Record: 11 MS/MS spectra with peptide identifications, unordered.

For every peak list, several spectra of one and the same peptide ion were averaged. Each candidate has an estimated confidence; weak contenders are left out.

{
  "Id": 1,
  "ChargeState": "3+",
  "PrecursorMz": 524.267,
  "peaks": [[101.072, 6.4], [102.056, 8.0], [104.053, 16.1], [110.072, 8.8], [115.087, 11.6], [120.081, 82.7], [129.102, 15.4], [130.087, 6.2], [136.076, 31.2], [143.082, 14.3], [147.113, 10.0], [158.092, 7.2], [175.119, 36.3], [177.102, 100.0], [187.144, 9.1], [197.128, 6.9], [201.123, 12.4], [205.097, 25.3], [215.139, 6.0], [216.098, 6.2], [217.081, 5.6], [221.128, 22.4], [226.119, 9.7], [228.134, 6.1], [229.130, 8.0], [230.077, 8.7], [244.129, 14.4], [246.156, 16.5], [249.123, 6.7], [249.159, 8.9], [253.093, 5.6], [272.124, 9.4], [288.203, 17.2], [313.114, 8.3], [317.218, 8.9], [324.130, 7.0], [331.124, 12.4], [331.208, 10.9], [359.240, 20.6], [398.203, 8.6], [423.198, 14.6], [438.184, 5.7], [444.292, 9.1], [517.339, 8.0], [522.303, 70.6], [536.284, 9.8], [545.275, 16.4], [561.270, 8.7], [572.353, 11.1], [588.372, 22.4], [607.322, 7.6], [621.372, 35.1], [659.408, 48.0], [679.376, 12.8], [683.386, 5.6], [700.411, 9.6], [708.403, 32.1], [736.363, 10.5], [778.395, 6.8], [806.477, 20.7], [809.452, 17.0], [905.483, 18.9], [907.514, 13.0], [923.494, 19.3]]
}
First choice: GFGGDTLNTSVYIAR - 0.99
Fragment matches:
- y(1), 175.119
- y(2), 246.156
- y(3), 359.240
- y(4), 522.303
- y(5), 621.372
- y(6), 708.403
- y(7), 809.452
- y(8), 923.494
- b(2), 205.097
- y(1)-NH3, 158.092
- y(2)-NH3, 229.130
- y(8)-H2O, 905.483
- a(2), 177.102
- internal TL-CO, 187.144
- internal TL-H2O, 197.128
- internal TL, 215.139
- internal NT, 216.098
- internal DT, 217.081
- internal LN, 228.134
- internal GGD, 230.077
- internal GGDT, 331.124
- Imm-F, 120.081
- Imm-Y, 136.076

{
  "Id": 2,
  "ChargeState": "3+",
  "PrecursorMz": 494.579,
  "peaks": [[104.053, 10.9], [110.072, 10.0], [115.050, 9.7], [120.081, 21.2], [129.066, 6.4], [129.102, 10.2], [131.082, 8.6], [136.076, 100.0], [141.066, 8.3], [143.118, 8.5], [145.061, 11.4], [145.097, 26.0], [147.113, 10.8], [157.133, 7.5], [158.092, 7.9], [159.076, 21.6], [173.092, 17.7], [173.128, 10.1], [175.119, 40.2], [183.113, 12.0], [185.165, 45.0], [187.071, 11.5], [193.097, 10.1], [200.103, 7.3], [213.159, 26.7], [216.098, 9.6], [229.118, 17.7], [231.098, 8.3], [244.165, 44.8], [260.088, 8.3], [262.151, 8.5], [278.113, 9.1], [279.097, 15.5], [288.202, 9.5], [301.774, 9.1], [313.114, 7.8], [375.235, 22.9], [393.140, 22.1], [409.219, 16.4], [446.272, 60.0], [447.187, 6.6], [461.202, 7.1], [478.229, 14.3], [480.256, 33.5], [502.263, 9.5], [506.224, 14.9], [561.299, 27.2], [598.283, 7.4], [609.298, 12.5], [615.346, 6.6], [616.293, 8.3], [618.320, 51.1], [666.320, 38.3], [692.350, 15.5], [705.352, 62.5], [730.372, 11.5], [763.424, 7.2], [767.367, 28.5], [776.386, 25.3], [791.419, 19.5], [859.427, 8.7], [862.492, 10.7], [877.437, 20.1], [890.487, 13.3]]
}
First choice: GGYDLVTASGDASLR - 0.99
Fragment matches:
- y(1), 175.119
- y(2), 288.202
- y(3), 375.235
- y(4), 446.272
- y(5), 561.299
- y(6), 618.320
- y(7), 705.352
- y(8), 776.386
- y(9), 877.437
- b(2), 115.050
- b(3), 278.113
- b(4), 393.140
- b(5), 506.224
- y(1)-NH3, 158.092
- y(9)-H2O, 859.427
- a(5), 478.229
- internal AS-CO, 131.082
- internal AS-H2O, 141.066
- internal SG, 145.061
- internal TA-CO, 145.097
- internal AS, 159.076
- internal TA, 173.092
- internal LV-CO, 185.165
- internal DA, 187.071
- internal LV, 213.159
- internal ASG, 216.098
- internal DL, 229.118
- internal SGD, 260.088
- internal YD, 279.097
- Imm-Y, 136.076

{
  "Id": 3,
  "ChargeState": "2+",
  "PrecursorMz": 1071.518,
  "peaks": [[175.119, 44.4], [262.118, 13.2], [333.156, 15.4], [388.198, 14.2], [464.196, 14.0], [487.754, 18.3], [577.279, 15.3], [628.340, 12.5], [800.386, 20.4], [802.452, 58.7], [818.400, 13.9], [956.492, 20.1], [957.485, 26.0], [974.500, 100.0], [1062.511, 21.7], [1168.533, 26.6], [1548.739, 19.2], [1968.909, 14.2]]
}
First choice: GFGAMLSFELDGDEQTLRR - 0.90
Fragment matches:
- y(1), 175.119
- y(6), 802.452
- y(8), 974.500
- b(3), 262.118
- b(4), 333.156
- b(5), 464.196
- b(6), 577.279
- b(11), 1168.533
- y(8)-H2O, 956.492
- y(13)-NH3, 1548.739
- p-H2O^2, 1062.511

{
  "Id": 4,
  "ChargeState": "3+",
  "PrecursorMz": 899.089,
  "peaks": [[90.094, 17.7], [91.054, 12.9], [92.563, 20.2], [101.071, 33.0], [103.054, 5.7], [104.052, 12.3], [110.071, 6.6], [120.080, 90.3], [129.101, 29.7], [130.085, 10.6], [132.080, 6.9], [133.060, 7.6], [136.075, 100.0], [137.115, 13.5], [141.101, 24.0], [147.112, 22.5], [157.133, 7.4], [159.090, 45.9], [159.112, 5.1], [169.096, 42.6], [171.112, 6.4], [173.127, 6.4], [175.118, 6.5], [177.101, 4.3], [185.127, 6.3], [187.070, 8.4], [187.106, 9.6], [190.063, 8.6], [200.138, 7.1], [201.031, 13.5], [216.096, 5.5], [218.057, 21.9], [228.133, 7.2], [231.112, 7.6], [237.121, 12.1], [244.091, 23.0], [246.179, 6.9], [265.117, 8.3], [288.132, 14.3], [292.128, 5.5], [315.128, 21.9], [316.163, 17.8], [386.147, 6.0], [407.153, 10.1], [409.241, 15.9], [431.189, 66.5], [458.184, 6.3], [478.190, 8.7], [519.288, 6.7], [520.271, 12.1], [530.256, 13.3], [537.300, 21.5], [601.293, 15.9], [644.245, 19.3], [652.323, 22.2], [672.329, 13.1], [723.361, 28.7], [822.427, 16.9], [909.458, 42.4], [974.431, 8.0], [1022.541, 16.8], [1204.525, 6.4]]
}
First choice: GC(cam)PAFDVAAACAGFTYALSVADQYVK - 0.90
Fragment matches:
- y(1), 147.112
- y(2), 246.179
- y(3), 409.241
- y(4), 537.300
- y(5), 652.323
- y(6), 723.361
- y(7), 822.427
- y(8), 909.458
- y(9), 1022.541
- b(2), 218.057
- b(4), 386.147
- y(1)-H2O, 129.101
- y(1)-NH3, 130.085
- y(4)-H2O, 519.288
- y(4)-NH3, 520.271
- a(2), 190.063
- internal PA-CO, 141.101
- internal AL-CO, 157.133
- internal SV-CO, 159.112
- internal PA, 169.096
- internal VA, 171.112
- internal AL, 185.127
- internal AD, 187.070
- internal SV, 187.106
- internal DQ-CO, 216.096
- internal TY-CO, 237.121
- internal DQ, 244.091
- internal TY, 265.117
- internal QY, 292.128
- internal ADQ, 315.128
- internal PAF, 316.163
- internal DQY, 407.153
- internal PAFD, 431.189
- internal ADQY, 478.190
- internal PAFDV, 530.256
- internal PAFDVA, 601.293
- Imm-Q, 101.071
- Imm-F, 120.080
- Imm-Y, 136.075

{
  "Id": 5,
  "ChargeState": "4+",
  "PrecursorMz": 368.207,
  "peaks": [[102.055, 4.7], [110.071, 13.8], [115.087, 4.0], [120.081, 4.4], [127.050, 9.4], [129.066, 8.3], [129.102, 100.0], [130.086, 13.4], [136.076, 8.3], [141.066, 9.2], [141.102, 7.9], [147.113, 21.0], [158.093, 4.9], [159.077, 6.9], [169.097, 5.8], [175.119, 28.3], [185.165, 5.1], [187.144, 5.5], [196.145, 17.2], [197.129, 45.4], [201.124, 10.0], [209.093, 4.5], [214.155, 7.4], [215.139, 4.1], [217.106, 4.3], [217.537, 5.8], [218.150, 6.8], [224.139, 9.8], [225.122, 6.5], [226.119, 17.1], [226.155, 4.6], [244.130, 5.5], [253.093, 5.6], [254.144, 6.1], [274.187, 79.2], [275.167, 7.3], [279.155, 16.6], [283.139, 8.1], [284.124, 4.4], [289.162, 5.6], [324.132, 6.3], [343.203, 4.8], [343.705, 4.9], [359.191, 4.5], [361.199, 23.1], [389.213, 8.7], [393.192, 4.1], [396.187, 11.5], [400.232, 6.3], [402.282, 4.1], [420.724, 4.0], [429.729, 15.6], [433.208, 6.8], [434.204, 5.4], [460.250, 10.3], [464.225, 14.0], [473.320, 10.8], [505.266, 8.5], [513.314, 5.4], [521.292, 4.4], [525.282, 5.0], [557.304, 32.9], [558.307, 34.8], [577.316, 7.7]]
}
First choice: GDKPQQETLAVKR - 0.90
Fragment matches:
- y(1), 175.119
- y(3), 402.282
- y(4), 473.320
- y(5)^3, 196.145
- y(1)-NH3, 158.093
- y(7)-NH3^2, 400.232
- b(3)-H2O, 283.139
- b(3)-NH3, 284.124
- b(8)-NH3^2, 434.204
- Imm-E, 102.055

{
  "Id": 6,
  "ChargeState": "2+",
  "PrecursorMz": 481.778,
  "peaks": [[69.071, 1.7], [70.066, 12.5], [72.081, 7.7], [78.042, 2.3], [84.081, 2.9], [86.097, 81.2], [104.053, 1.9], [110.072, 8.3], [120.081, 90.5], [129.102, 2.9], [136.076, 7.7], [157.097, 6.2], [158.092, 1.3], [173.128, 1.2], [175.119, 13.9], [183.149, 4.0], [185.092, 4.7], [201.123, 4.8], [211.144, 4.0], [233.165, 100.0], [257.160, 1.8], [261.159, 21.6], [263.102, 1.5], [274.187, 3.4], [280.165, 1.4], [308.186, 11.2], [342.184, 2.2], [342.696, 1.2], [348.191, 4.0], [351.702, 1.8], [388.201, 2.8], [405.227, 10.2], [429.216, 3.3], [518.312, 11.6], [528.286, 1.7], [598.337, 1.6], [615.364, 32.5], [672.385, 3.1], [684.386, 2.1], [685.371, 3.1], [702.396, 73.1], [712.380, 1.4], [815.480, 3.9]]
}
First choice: FISPLMVR - 0.99
Fragment matches:
- y(1), 175.119
- y(2), 274.187
- y(3), 405.227
- y(4), 518.312
- y(5), 615.364
- y(5)^2, 308.186
- y(6), 702.396
- y(6)^2, 351.702
- y(7), 815.480
- b(2), 261.159
- b(3), 348.191
- y(1)-NH3, 158.092
- y(2)-NH3, 257.160
- y(3)-NH3, 388.201
- y(5)-NH3, 598.337
- y(6)-H2O, 684.386
- y(6)-NH3, 685.371
- y(6)-H2O^2, 342.696
- a(2), 233.165
- internal SP-CO, 157.097
- internal IS-CO, 173.128
- internal PL-CO, 183.149
- internal SP, 185.092
- internal IS, 201.123
- internal PL, 211.144
- internal PLM, 342.184
- internal SPLM, 429.216
- Imm-P, 70.066
- Imm-V, 72.081
- Imm-L/I, 86.097
- Imm-M, 104.053
- Imm-F, 120.081

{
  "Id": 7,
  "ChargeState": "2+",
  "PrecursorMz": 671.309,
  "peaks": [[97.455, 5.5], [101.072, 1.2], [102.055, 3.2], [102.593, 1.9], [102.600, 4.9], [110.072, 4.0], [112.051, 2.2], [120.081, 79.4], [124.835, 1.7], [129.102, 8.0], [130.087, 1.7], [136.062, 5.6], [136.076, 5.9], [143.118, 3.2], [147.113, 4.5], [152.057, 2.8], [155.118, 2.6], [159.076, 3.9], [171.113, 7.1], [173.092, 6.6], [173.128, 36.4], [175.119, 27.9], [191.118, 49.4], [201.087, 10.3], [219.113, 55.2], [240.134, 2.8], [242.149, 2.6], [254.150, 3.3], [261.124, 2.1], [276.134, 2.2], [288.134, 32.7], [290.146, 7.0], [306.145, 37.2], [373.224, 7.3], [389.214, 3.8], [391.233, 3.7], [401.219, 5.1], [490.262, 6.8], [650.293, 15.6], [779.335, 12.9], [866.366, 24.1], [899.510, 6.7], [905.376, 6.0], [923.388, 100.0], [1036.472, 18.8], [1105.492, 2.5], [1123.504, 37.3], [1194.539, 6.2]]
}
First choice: FASLGSEC(cam)TVDR - 0.99
Fragment matches:
- y(1), 175.119
- y(2), 290.146
- y(3), 389.214
- y(4), 490.262
- y(5), 650.293
- y(6), 779.335
- y(7), 866.366
- y(8), 923.388
- y(9), 1036.472
- y(10), 1123.504
- y(11), 1194.539
- b(2), 219.113
- b(3), 306.145
- y(8)-H2O, 905.376
- y(10)-H2O, 1105.492
- b(3)-H2O, 288.134
- b(4)-H2O, 401.219
- a(2), 191.118
- internal LG-CO, 143.118
- internal AS, 159.076
- internal LG, 171.113
- Imm-E, 102.055
- Imm-F, 120.081

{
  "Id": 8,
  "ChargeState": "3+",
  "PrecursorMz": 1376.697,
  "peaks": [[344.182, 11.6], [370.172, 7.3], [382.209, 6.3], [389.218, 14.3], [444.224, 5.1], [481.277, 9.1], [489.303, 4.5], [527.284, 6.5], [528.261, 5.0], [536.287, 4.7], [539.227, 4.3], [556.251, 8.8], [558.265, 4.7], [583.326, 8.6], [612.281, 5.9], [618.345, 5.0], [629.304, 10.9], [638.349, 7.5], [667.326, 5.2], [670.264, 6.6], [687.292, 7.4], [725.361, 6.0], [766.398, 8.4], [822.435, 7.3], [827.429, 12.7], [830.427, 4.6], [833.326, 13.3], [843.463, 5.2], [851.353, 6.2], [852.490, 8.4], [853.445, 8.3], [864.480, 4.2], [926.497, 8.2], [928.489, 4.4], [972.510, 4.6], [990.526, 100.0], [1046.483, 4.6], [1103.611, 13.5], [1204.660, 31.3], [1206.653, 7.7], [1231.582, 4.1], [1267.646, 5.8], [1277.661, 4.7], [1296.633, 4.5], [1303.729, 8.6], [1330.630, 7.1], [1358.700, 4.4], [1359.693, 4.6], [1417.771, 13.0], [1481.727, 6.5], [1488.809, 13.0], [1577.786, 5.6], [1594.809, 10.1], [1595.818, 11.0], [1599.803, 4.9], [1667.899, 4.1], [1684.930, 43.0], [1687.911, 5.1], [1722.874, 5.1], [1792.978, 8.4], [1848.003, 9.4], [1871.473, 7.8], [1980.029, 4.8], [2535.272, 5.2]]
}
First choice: FLQFMVSPAFQNAIPTGNWMYPVANVTLPAGFEQLTK - 0.99
Fragment matches:
- y(4), 489.303
- y(5), 618.345
- y(7), 822.435
- y(9), 990.526
- y(10), 1103.611
- y(11), 1204.660
- y(12), 1303.729
- y(13), 1417.771
- y(14), 1488.809
- y(16), 1684.930
- y(17), 1848.003
- y(23)^2, 1267.646
- y(25)^2, 1359.693
- b(3), 389.218
- b(4), 536.287
- b(5), 667.326
- b(6), 766.398
- b(11), 1296.633
- b(13), 1481.727
- b(14), 1594.809
- y(9)-H2O, 972.510
- y(16)-NH3, 1667.899
- y(32)-NH3^2, 1722.874
- b(14)-NH3, 1577.786
- internal PTGN, 370.172
- internal PVAN, 382.209
- internal PAFQ, 444.224
- internal PVANV, 481.277
- internal PTGNW, 556.251
- internal PAFQN, 558.265
- internal PAFQNA, 629.304
- internal PTGNWM, 687.292
- b(14) isotope, 1595.818

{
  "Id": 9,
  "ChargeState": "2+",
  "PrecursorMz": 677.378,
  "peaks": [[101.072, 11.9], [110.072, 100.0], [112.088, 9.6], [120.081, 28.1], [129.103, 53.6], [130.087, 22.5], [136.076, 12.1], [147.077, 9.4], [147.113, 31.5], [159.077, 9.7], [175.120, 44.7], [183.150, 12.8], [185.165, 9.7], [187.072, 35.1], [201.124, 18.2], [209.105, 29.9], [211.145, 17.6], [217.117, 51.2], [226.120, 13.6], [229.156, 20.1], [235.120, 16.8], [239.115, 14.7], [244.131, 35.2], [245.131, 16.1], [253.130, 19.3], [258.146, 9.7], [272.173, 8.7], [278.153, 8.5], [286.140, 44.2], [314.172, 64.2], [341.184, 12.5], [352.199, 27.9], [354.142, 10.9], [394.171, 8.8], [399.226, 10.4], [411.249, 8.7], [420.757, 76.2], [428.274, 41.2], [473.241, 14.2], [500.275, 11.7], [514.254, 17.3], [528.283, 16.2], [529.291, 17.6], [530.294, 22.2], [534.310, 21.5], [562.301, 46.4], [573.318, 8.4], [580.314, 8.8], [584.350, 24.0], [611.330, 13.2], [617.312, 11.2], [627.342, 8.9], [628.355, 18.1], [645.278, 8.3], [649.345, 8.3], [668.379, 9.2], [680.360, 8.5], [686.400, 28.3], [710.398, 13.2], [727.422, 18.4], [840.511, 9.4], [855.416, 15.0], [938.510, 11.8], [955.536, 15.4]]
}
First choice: GEVLDIVAEPRR - 0.99
Fragment matches:
- y(1), 175.120
- y(3), 428.274
- y(5), 628.355
- y(6), 727.422
- y(7), 840.511
- y(7)^2, 420.757
- y(8), 955.536
- y(10)^2, 584.350
- b(2), 187.072
- b(3), 286.140
- b(4), 399.226
- b(5), 514.254
- b(6), 627.342
- y(3)-NH3, 411.249
- y(5)-NH3, 611.330
- y(6)-NH3, 710.398
- y(8)-NH3, 938.510
- a(2), 159.077
- a(3), 258.146
- p-H2O^2, 668.379
- Imm-R-NH3, 112.088

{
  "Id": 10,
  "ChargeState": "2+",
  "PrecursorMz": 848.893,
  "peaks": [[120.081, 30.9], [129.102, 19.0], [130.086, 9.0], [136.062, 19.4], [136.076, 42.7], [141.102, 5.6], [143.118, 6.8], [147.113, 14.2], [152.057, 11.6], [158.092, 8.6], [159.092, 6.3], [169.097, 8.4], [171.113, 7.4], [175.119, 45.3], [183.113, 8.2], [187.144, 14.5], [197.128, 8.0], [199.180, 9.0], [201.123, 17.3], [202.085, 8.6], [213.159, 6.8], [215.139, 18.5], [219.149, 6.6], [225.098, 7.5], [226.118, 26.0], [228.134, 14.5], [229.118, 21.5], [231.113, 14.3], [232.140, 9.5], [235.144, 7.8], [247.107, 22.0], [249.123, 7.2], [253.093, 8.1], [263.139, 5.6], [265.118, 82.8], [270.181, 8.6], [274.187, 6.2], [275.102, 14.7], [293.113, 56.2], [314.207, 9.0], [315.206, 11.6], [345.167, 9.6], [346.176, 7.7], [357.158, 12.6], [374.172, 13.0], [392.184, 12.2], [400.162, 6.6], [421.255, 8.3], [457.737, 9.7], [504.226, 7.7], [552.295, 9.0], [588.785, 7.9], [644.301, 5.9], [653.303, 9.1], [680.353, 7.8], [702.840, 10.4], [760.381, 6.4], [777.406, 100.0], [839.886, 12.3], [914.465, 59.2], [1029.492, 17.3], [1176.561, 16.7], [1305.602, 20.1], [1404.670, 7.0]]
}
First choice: EYVEFDHPQMFVR - 0.99
Fragment matches:
- y(1), 175.119
- y(2), 274.187
- y(3), 421.255
- y(4), 552.295
- y(5), 680.353
- y(6), 777.406
- y(7), 914.465
- y(7)^2, 457.737
- y(8), 1029.492
- y(9), 1176.561
- y(9)^2, 588.785
- y(10), 1305.602
- y(10)^2, 653.303
- y(11), 1404.670
- y(11)^2, 702.840
- b(2), 293.113
- b(3), 392.184
- y(1)-NH3, 158.092
- y(6)-NH3, 760.381
- y(10)-H2O^2, 644.301
- b(2)-H2O, 275.102
- b(3)-H2O, 374.172
- a(2), 265.118
- p-H2O^2, 839.886
- internal VE-CO, 201.123
- internal DH-CO, 225.098
- internal PQ, 226.118
- internal VE, 229.118
- internal YV-CO, 235.144
- internal DH, 253.093
- internal YV, 263.139
- internal PQM, 357.158
- internal FDH, 400.162
- internal PQMF, 504.226
- Imm-F, 120.081
- Imm-Y, 136.076

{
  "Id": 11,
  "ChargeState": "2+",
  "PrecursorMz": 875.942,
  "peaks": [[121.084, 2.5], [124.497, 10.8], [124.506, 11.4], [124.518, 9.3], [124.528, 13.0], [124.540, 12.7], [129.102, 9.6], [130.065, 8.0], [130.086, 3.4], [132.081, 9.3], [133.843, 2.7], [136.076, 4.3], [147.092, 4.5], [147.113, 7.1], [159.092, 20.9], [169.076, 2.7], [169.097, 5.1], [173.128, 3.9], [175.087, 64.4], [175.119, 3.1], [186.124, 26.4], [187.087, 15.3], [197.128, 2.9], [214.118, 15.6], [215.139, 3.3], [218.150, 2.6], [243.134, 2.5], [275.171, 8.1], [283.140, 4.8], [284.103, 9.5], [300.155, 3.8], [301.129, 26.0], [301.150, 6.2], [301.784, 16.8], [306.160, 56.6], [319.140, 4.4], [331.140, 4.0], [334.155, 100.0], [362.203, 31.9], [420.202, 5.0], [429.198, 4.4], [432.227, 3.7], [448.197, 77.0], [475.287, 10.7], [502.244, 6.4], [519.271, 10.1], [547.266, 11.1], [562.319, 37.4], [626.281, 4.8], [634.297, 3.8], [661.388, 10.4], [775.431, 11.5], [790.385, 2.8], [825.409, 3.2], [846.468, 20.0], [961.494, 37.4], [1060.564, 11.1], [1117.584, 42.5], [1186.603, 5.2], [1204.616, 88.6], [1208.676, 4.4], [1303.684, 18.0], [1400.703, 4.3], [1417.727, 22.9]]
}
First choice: FWNVSGVDANVSISGAK - 0.99
Fragment matches:
- y(1), 147.113
- y(2), 218.150
- y(3), 275.171
- y(4), 362.203
- y(5), 475.287
- y(6), 562.319
- y(7), 661.388
- y(8), 775.431
- y(9), 846.468
- y(10), 961.494
- y(11), 1060.564
- y(12), 1117.584
- y(13), 1204.616
- y(14), 1303.684
- y(15), 1417.727
- b(2), 334.155
- b(3), 448.197
- b(4), 547.266
- b(5), 634.297
- b(7), 790.385
- y(1)-H2O, 129.102
- y(1)-NH3, 130.086
- y(13)-H2O, 1186.603
- y(15)-NH3, 1400.703
- a(2), 306.160
- a(3), 420.202
- a(4), 519.271
- internal NV-CO, 186.124
- internal NV, 214.118
- internal NVS-H2O, 283.140
- internal WN, 301.129
- internal NVS, 301.150
- Imm-W, 159.092

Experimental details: Derived from Escherichia coli. The spectra were recorded with HCD fragmentation.